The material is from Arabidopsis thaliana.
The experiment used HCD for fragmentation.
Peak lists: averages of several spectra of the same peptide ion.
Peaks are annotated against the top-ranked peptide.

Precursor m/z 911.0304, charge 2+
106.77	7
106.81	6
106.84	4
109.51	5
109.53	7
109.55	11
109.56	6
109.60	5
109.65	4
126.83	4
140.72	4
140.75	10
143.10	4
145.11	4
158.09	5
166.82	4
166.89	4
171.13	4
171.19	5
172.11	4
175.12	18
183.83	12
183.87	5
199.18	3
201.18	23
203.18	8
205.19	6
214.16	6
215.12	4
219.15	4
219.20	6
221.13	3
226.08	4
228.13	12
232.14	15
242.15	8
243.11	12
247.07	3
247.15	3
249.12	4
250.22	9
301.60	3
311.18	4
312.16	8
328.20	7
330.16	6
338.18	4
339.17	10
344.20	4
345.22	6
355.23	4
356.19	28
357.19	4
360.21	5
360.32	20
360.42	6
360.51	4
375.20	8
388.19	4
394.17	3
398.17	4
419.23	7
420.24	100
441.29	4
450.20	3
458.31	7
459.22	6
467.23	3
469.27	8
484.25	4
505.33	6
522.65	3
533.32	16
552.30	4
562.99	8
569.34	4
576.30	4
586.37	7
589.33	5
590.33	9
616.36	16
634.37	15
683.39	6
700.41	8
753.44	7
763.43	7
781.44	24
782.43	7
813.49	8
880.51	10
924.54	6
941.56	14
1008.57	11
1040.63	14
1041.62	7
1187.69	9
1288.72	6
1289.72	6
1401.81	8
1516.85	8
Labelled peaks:
175.12,y1
232.14,y2
345.22,y3
458.31,y4
586.37,y5
700.41,y6
813.49,y7
941.56,y8
1040.63,y9
1187.69,y10
1288.72,y11
1401.81,y12
420.24,b1
533.32,b2
634.37,b3
781.44,b4
880.51,b5
1008.57,b6
158.09,y1-17
215.12,y2-17
328.20,y3-17
441.29,y4-17
569.34,y5-17
683.39,y6-17
924.54,y8-17
616.36,b3-18
763.43,b4-18
505.33,a2
753.44,a4
214.16,int QL-28
219.15,int FV-28
221.13,int TF-28
228.13,int VQ
242.15,int QL
243.11,int NQ
247.15,int FV
249.12,int TF
356.19,int QLN
375.20,int FVQ
469.27,int LNQL
484.25,int QLNQ
357.19,int QLN iso1
782.43,b4 iso1
1289.72,y11 iso1
First choice: (itraq8)-DLTFVQLNQLIGR, confident, 99%
Explained intensity: 59%
Backbone bonds with an ion: 12 of 12